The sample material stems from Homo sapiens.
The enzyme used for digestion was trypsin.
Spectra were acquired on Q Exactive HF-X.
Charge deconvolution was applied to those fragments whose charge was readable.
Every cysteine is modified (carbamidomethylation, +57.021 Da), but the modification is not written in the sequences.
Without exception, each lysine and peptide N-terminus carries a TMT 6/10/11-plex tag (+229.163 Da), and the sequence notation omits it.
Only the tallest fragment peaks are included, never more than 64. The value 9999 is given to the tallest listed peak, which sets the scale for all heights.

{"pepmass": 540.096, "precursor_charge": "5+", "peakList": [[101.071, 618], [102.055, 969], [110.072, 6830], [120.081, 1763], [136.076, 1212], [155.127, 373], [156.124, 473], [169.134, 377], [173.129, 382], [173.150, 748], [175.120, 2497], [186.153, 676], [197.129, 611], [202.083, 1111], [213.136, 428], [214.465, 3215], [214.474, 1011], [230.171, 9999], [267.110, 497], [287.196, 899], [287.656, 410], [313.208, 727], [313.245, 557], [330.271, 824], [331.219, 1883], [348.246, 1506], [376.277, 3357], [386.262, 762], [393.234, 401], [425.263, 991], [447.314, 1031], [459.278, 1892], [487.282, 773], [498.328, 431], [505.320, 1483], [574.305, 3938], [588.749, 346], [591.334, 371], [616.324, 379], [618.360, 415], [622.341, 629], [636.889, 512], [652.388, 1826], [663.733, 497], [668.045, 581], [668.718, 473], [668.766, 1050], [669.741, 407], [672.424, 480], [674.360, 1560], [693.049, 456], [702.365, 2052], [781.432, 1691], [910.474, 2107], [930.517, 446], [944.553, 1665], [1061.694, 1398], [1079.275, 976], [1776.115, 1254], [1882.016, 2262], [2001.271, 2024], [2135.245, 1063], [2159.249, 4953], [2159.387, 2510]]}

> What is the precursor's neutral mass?
In daltons, 2695.444, from (m/z − 1.00728) × 5.

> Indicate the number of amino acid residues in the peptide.
Peptide length = 16 residues.

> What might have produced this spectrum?
TQDQISNIKYHEEFEK
Estimated probability: 0.99
Other possibilities: none close

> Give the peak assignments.
101.07 is Q immonium, 102.06 is E immonium, 110.07 is H immonium, 120.08 is F immonium, 136.08 is Y immonium, 230.17 is tag ion, 331.22 is b1, 376.28 is y1, 459.28 is b2, 505.32 is y2, 574.31 is b3, 652.39 is y3, 672.42 is internal-SNIK, 702.37 is b4, 781.43 is y4, 910.47 is y5, 1882.02 is y11